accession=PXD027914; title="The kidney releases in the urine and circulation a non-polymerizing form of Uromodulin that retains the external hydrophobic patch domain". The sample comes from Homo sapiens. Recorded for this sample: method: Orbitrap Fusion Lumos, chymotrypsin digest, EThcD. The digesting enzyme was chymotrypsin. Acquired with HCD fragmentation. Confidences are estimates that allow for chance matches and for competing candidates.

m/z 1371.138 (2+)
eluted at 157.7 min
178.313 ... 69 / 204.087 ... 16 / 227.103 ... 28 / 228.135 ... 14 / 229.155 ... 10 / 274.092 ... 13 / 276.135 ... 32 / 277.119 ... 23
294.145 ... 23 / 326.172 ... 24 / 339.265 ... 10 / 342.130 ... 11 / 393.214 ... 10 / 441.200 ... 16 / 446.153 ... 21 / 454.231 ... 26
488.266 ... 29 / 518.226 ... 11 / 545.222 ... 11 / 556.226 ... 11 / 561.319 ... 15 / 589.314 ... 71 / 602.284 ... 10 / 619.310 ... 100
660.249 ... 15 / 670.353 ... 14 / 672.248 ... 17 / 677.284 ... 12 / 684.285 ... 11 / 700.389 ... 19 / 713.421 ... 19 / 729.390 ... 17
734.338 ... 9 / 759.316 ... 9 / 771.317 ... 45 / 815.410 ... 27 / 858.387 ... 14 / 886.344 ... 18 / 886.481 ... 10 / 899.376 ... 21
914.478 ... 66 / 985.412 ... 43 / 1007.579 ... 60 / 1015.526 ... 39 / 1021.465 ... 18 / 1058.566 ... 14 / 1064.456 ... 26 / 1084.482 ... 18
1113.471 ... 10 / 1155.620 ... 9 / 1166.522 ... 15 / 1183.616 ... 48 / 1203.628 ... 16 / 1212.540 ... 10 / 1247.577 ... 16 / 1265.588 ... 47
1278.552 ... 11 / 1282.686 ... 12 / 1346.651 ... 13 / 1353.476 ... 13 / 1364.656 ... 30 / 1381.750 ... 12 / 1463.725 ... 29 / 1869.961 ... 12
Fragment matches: y(2) +QF (294.145), y(3) +V (393.214), y(5) +PE (619.310), y(6) +D (734.338), y(9) +SQD (1064.456), y(11) +DV (1278.552), b(4) (488.266), b(5) +T (589.314), b(7) +PE (815.410), b(8) +V (914.478), b(9) +T (1015.526), b(10) +C(triox) (1166.522), b(11) +V (1265.588), b(12) +V (1364.656), b(13) +V (1463.725), y(2)-H2O (276.135), y(2)-NH3 (277.119), y(5)-NH3 (602.284), b(11)-H2O (1247.577), b(12)-H2O (1346.651), a(5) (561.319), a(8) (886.481), int. PE (227.103), int. VQ (228.135), int. PEV (326.172), int. DPE (342.130), int. DPEV (441.200), int. SQDD (446.153), int. PEVQ (454.231), int. PEVTC(triox)V (677.284)
Candidate peptides: {"MISRTPEVTC(triox)VVVDVSQDDPEVQF": "90%"}
Mods: trioxidation on C10 | Calculated mass: 2740.2572 Da | Share of listed intensity explained: 55% | Cleavages seen: 14 of 23